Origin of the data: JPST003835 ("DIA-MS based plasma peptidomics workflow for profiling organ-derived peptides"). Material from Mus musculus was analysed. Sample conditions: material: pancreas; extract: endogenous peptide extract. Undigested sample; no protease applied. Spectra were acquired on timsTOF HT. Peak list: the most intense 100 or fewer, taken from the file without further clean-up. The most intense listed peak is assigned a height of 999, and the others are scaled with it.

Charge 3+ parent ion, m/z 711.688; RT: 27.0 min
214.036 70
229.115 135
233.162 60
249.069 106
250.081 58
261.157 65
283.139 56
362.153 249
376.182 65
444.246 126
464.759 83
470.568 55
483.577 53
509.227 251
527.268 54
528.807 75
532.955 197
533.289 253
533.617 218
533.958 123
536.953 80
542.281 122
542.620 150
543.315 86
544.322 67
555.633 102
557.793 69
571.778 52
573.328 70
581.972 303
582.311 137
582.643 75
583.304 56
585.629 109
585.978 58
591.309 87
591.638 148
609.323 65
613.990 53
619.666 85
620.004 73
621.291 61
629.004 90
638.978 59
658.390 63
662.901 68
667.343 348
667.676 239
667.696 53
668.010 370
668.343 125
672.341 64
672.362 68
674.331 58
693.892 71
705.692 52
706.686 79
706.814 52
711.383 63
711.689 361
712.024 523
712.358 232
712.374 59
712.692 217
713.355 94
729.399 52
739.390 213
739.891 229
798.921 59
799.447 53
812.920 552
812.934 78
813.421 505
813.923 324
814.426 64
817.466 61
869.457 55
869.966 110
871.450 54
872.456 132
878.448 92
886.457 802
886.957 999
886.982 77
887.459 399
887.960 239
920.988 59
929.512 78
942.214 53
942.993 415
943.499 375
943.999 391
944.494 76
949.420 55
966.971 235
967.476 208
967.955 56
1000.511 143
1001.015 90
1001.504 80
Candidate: SIKDVEQKKSGNYFFLDD
Confidence in the match: high, 99%
Other contenders: none
Intensity explained: 57%; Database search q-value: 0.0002; Observed mass: 2132.042 Da
Ions assigned: 249.069 is y2, 362.153 is y3, 444.246 is b4, 464.759 is b8 2+, 509.227 is y4, 528.807 is b9 2+, 543.315 is b5, 672.362 is b6, 705.692 is p-H2O 3+, 711.689 is p 3+, 712.024 is p 3+ 13C, 712.358 is p 3+ 13C2, 712.692 is p 3+ 13C3, 739.390 is b13 2+, 739.891 is b13 2+ 13C, 812.920 is b14 2+, 813.421 is b14 2+ 13C, 813.923 is b14 2+ 13C2, 814.426 is b14 2+ 13C3, 886.457 is b15 2+, 886.957 is b15 2+ 13C, 887.459 is b15 2+ 13C2, 887.960 is b15 2+ 13C3, 942.993 is b16 2+, 943.499 is b16 2+ 13C, 943.999 is b16 2+ 13C2, 944.494 is b16 2+ 13C3, 966.971 is y16 2+, 967.476 is y16 2+ 13C, 1000.511 is b17 2+, 1001.015 is b17 2+ 13C